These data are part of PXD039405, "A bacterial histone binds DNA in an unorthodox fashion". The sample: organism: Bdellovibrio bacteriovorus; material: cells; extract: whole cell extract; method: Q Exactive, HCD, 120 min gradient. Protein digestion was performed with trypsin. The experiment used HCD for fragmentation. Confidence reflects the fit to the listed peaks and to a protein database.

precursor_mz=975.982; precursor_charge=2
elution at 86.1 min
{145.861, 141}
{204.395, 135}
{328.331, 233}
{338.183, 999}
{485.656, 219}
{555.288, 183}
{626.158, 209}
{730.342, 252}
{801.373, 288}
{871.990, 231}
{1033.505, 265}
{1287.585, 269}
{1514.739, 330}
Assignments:
m/z 730.342: y6
m/z 801.373: y7 +A
m/z 1287.585: y12
m/z 338.183: b3 +VTH
m/z 1033.505: b10-H2O
Suggested sequence: VTHVNLNDGTVAGFYSEK - 90%
Mods: none
Elemental formula: C86H131N23O29
Monoisotopic mass: 1949.9483 Da
Share of listed intensity explained: 55%
Bonds covered: 4 of 17
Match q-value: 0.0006